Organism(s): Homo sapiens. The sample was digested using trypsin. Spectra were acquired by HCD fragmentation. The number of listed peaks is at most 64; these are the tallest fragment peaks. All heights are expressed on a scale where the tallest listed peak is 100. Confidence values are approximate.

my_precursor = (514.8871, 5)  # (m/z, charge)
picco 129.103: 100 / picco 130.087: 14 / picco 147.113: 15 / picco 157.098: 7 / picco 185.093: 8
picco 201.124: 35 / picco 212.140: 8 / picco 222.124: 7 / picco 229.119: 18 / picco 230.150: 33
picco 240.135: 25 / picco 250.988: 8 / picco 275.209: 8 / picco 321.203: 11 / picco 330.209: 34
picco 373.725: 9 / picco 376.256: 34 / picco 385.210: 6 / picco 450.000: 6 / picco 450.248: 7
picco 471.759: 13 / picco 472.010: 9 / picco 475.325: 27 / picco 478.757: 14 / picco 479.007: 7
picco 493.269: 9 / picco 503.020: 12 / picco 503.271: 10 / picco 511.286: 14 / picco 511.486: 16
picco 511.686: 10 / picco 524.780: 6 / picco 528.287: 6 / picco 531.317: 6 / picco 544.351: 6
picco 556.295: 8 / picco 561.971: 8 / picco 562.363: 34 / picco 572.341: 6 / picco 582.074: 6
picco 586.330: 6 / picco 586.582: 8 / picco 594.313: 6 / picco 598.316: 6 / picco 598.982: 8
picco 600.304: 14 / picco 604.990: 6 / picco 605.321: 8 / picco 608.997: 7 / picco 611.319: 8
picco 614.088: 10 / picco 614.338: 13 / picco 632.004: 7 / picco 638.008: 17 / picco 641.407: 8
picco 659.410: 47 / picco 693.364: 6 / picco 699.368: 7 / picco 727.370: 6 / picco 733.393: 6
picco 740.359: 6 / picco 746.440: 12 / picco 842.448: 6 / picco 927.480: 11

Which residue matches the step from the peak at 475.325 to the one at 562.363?
The distance between the peaks is 87.038, which fits the residue mass of serine (S), 87.032.

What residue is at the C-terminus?
K = lysine.

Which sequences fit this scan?
VEKQDKEKPEKDKEISPSVTKK - 0.99

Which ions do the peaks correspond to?
147.11  y1
275.21  y2
376.26  y3
475.33  y4
562.36  y5
659.41  y6
330.21  y6^2+
746.44  y7
373.73  y7^2+
229.12  b2
600.30  b5
493.27  b8^2+
528.29  b13^3+
609.00  b15^3+
638.01  b16^3+
699.37  b18^3+
129.10  y1-H2O
130.09  y1-NH3
544.35  y5-H2O
321.20  y6-H2O^2+
201.12  a2
511.29  parent-H2O^5+
511.49  parent-NH3^5+
157.10  int. SP-CO
185.09  int. SP
212.14  int. TK-H2O
230.15  int. TK
385.21  int. ISPS
511.69  parent-NH3^5+ M+1